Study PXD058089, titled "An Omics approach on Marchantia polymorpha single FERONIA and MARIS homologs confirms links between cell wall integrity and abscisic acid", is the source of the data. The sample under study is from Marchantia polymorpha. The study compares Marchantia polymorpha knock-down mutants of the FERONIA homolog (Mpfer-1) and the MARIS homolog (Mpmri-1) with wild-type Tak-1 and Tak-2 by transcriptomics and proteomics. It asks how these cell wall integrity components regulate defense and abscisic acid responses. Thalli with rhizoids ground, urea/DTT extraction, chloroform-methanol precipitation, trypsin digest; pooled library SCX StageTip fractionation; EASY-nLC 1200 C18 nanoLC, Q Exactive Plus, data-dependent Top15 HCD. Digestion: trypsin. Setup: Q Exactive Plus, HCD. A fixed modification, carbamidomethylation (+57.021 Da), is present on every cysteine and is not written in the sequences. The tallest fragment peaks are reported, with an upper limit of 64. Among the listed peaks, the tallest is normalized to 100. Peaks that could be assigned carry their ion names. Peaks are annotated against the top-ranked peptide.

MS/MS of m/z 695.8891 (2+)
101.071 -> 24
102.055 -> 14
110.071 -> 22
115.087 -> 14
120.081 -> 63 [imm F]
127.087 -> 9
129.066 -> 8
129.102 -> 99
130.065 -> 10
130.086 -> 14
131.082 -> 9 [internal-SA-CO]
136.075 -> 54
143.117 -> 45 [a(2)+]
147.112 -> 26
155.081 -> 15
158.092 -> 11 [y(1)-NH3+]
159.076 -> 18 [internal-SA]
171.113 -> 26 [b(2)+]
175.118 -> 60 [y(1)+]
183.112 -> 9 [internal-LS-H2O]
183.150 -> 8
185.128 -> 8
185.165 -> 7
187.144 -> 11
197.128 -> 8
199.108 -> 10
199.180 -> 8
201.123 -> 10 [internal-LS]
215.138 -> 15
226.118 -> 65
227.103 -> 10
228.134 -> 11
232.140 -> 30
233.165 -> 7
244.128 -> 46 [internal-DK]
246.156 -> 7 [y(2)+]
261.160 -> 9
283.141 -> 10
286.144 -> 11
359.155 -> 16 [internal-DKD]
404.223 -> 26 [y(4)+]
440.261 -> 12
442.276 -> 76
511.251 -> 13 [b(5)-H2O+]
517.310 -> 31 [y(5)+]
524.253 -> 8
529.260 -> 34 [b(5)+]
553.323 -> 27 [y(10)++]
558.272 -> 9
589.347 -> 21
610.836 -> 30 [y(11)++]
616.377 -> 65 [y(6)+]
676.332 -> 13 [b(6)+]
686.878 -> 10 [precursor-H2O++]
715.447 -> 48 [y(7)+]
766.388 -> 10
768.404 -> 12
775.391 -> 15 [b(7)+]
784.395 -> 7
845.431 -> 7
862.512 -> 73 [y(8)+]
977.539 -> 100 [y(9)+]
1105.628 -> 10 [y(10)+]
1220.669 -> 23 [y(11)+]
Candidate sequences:
1. GIDKDFVVLSAAR (0.99)
Modified residues: none; Molecular formula: C62H103N17O19; Error: +1.5 ppm; Intensity explained: 54%; Cleavages seen: 10 of 12; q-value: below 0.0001; Neutral mass: 1389.764 Da; Stretches of unproven order: G1-I2, S10-A11